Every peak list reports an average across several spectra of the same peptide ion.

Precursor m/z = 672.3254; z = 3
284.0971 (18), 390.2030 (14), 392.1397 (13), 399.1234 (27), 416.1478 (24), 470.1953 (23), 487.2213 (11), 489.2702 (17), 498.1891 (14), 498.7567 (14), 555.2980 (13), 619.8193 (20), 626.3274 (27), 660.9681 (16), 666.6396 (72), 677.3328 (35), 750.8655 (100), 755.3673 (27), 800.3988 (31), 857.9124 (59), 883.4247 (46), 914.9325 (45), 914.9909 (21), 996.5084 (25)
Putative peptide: WNDVFDELIQEHVQSR
Confidence: secure, 99%
Modified residues: none; Monoisotopic mass: 2013.9545 Da; Protein's organism: Zea mays
Marked peaks: y3 (390.2030), y4 (489.2702), y5 (626.3274), y6 (755.3673), y7 (883.4247), y8 (996.5084), y8 2+ (498.7567), y9 2+ (555.2980), y10 2+ (619.8193), y11 2+ (677.3328), y12 2+ (750.8655), y13 2+ (800.3988), y14 2+ (857.9124), y15 2+ (914.9325), b3 (416.1478), b2-NH3 (284.0971), b3-NH3 (399.1234), b4-NH3 (498.1891), parent-NH3 3+ (666.6396), internal-FDE (392.1397)

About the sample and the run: Taxon: Zea mays. The method of fragmentation was CID.